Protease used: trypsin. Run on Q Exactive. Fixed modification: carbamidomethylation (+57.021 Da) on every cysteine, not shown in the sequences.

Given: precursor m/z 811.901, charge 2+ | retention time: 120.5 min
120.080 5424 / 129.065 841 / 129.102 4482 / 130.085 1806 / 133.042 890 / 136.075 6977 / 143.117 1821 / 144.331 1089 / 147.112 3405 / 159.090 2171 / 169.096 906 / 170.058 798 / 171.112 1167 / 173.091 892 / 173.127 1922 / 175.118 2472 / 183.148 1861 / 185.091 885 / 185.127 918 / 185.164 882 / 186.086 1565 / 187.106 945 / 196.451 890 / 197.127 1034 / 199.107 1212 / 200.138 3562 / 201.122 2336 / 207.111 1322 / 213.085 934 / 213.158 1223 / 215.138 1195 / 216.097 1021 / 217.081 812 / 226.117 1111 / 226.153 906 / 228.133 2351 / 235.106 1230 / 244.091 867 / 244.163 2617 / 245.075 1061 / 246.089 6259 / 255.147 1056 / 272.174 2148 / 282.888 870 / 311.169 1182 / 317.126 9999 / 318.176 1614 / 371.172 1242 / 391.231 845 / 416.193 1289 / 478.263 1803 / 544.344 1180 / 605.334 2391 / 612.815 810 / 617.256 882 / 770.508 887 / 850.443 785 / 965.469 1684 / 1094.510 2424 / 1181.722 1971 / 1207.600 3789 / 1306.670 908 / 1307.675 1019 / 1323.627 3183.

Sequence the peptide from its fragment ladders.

For precursor m/z 811.901 and charge 2+: neutral mass 1621.787 Da.

y ladder from the C-terminus, baseline water + proton = 19.018:
y1 147.112: +128.094 = K
y2 244.163: +97.051 = P
y3 391.231: +147.068 = F
y4 478.263: +87.032 = S
y 850.443: +372.180 = unidentified residues
y 965.469: +115.026 = D
y 1094.510: +129.041 = E
y 1207.600: +113.090 = L/I
y 1306.670: +99.070 = V
From the last y ion to the whole peptide (MH+): 316.12 = a gap consistent with C(+57.02) + R

b series, read from the N-terminus, starting from a proton (1.007):
b2 246.089: +245.082 = a gap consistent with M + N
b3 317.126: +71.037 = A
b4 416.193: +99.067 = V

Result: {245.082}AVLED{372.180}SFPK, incomplete where a mass is shown. L is written for L/I.

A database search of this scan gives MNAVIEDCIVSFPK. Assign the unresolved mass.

MN accounts for the 245.082 gap (calc. 245.083).
C(+57.02)IV accounts for the 372.180 gap (calc. 372.183).
Its calculated mass is 1621.784 Da, and the precursor gives 1621.787.

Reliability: high, 99%
Matched peaks: [(317.13, "b3+"), (246.09, "b2+"), (120.08, "F immonium"), (129.10, "y1-H2O+"), (1207.60, "y10+"), (147.11, "y1+"), (244.16, "y2+"), (1094.51, "y9+"), (130.09, "y1-NH3+"), (478.26, "y4+"), (965.47, "y8+"), (416.19, "b4+"), (1307.68, "y11+ isotope"), (1306.67, "y11+"), (226.15, "y2-H2O+"), (133.04, "C(cam) immonium"), (391.23, "y3+"), (850.44, "y7+")]